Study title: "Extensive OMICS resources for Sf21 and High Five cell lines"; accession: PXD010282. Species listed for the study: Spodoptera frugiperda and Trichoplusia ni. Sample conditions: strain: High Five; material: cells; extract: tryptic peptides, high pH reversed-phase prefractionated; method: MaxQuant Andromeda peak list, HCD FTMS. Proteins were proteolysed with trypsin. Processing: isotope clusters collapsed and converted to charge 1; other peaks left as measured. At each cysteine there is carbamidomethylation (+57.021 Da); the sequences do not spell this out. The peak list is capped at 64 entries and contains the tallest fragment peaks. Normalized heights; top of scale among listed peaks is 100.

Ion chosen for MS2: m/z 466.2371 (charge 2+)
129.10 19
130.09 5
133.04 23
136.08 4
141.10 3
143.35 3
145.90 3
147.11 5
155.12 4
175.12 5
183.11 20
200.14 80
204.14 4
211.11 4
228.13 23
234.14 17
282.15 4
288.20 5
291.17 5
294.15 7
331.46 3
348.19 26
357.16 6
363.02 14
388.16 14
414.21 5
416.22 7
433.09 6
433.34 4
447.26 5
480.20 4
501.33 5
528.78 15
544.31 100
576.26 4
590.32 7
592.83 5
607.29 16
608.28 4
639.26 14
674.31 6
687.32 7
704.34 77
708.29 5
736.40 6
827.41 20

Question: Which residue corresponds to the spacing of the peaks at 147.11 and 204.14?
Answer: The observed gap, 57.03, agrees with the residue mass of glycine (G), 57.02.

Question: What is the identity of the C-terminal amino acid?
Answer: K, that is, lysine.

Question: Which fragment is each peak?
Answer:
147.11 y1
204.14 y2
291.17 y3
348.19 y4
447.26 y5
544.31 y6
704.34 y7
228.13 b2
388.16 b3
129.10 y1-H2O
130.09 y1-NH3
687.32 y7-NH3
211.11 b2-NH3
200.14 a2
357.16 int CPV
133.04 C(cam) immonium

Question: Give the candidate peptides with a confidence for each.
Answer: NLCPVGSGK, probability 99%